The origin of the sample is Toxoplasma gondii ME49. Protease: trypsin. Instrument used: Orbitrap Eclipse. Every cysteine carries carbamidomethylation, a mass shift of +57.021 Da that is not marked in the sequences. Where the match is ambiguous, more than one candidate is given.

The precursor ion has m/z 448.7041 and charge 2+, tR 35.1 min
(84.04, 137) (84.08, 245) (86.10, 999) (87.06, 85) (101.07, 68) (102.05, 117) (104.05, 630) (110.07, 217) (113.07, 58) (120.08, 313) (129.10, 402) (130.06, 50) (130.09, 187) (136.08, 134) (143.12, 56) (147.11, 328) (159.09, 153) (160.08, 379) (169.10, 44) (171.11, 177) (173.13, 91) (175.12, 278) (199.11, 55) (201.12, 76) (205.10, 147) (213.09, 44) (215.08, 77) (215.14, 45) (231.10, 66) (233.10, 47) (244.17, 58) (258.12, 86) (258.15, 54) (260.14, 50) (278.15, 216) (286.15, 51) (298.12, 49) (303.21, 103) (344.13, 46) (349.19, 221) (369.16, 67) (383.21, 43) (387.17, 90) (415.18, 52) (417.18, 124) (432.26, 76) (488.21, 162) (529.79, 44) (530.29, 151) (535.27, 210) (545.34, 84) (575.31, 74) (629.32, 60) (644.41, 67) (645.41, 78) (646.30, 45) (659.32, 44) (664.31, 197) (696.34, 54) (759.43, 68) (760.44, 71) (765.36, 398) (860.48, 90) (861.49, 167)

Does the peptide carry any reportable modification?
None to report.

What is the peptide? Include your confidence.
MTEWAMK
Est. probability: 99%
Not ruled out: none

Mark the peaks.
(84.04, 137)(imm(E-H2O)) (84.08, 245)(imm(K-NH3)) (86.10, 999)(?) (87.06, 85)(?) (101.07, 68)(?) (102.05, 117)(imm(E)) (104.05, 630)(imm(M)) (110.07, 217)(?) (113.07, 58)(?) (120.08, 313)(?) (129.10, 402)(y1-H2O) (130.06, 50)(?) (130.09, 187)(y1-NH3) (136.08, 134)(?) (143.12, 56)(?) (147.11, 328)(y1) (159.09, 153)(imm(W)) (160.08, 379)(?) (169.10, 44)(?) (171.11, 177)(?) (173.13, 91)(?) (175.12, 278)(?) (199.11, 55)(?) (201.12, 76)(?) (205.10, 147)(a2) (213.09, 44)(?) (215.08, 77)(b2-H2O) (215.14, 45)(?) (231.10, 66)(?) (233.10, 47)(b2) (244.17, 58)(?) (258.12, 86)(?) (258.15, 54)(?) (260.14, 50)(y2-H2O) (278.15, 216)(y2) (286.15, 51)(?) (298.12, 49)(?) (303.21, 103)(?) (344.13, 46)(b3-H2O) (349.19, 221)(y3) (369.16, 67)(internal-EWA-H2O) (383.21, 43)(?) (387.17, 90)(internal-EWA) (415.18, 52)(?) (417.18, 124)(internal-TEW) (432.26, 76)(?) (488.21, 162)(internal-TEWA) (529.79, 44)(?) (530.29, 151)(?) (535.27, 210)(y4) (545.34, 84)(?) (575.31, 74)(?) (629.32, 60)(?) (644.41, 67)(?) (645.41, 78)(?) (646.30, 45)(y5-H2O) (659.32, 44)(?) (664.31, 197)(y5) (696.34, 54)(?) (759.43, 68)(?) (760.44, 71)(?) (765.36, 398)(y6) (860.48, 90)(?) (861.49, 167)(?)

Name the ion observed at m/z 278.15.
The m/z 278.15 peak is y2, meaning the last 2 residues (MK), charge 1+.

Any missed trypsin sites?
There are none.

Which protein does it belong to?
3-oxo-5-alpha-steroid 4-dehydrogenase (TGME49_285240, S8F509), residues 317 to 323.